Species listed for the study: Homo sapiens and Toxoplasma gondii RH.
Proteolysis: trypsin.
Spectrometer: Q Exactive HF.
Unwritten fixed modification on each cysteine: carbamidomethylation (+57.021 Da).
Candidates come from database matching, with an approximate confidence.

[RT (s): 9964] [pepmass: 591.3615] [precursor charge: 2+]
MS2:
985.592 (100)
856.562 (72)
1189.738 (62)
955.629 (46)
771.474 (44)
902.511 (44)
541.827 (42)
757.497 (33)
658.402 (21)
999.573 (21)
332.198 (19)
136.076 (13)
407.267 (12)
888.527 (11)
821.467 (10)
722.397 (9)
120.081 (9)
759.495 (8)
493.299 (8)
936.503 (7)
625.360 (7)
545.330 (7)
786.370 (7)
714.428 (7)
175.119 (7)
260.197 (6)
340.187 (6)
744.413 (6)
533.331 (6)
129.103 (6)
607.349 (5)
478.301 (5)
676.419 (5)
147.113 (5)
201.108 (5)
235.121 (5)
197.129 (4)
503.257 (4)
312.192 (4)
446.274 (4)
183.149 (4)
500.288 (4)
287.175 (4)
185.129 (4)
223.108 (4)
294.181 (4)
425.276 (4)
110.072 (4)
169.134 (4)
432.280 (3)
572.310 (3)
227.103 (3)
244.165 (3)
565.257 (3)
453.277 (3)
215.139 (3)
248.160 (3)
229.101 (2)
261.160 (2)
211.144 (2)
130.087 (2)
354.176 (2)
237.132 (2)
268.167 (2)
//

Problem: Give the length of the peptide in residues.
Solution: Peptide length = 11 residues.

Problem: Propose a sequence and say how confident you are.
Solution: VPPELLTALTK
How sure: 99%
Alternative assignments: n/a

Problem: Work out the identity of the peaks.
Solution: {"y9": 985.592, "y10++": 541.827, "y8": 888.527, "b8": 821.467, "y7": 759.495, "y9++": 493.299, "int PEL": 340.187, "y5": 533.331, "y1-H2O": 129.103, "y1": 147.113, "b2": 197.129, "b3": 294.181, "a2": 169.134, "y4": 432.280, "y2": 248.160, "y1-NH3": 130.087}

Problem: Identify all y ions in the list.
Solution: y1, y2, y4, y5, y7, y8, y9 and y10.

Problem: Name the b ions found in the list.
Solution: b2, b3 and b8.